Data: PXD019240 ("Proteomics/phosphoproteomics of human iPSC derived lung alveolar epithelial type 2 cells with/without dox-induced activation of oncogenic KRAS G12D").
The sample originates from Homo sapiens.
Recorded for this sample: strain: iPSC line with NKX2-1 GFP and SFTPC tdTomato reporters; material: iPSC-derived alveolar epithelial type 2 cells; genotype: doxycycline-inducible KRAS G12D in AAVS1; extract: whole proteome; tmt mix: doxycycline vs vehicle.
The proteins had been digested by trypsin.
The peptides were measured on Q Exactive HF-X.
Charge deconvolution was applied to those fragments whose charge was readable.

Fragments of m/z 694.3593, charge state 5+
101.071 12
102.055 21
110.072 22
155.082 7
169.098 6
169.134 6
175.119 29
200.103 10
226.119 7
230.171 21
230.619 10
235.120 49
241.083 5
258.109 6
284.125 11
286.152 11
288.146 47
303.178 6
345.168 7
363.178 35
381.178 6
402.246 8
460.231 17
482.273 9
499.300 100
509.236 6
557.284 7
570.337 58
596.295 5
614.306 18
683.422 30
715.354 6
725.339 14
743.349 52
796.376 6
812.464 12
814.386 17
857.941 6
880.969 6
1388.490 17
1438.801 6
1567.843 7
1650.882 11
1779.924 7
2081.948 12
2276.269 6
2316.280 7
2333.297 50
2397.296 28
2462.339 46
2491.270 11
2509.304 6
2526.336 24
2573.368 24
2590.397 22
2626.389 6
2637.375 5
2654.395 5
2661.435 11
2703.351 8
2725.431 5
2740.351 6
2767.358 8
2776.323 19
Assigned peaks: y1 (175.119) | y2 (303.178) | y3 (402.246) | y4 (499.300) | y5 (570.337) | y6 (683.422) | y7 (812.464) | y20 (2397.296) | y21 (2526.336) | y22 (2654.395) | y23 (2725.431) | b2 (235.120) | b4 (363.178) | b5 (460.231) | b5++ (230.619) | b6 (557.284) | b7 (614.306) | b8 (743.349) | b9 (814.386) | b16++ (857.941) | y2-NH3 (286.152) | y4-NH3 (482.273) | y19-CH4SO (2276.269) | y20-CH4SO (2333.297) | y21-CH4SO (2462.339) | y22-CH4SO (2590.397) | y22-NH3 (2637.375) | y23-CH4SO (2661.435) | b3-H2O (288.146) | b4-H2O (345.168) | b7-H2O (596.295) | b8-H2O (725.339) | b9-H2O (796.376) | b23-H2O (2491.270) | b25-H2O (2767.358) | a8 (715.354) | internal-GP (155.082) | internal-PA (169.098) | internal-AQ (200.103) | internal-PAG (226.119) | internal-QE (258.109) | internal-PGE (284.125) | internal-PPGE (381.178) | imm(Q) (101.071) | imm(E) (102.055) | imm(H) (110.072) | whole tag (230.171)
Possible peptides:
1. HPAGPPGEAQEGSAK(tmt)AERPGLQNM(ox)ELAPVQR (moderate, 80%)
2. HPAGPPGEAQEGSAK(tmt)AERP(ox)GLQNMELAPVQR (very low, 20%)
Positional isomers that this scan does not fully resolve.
Protein: LLGL scribble cell polarity complex component 2 (LLGL2, Q6P1M3) | Location: 668-698 | Observed mass: 3466.760 Da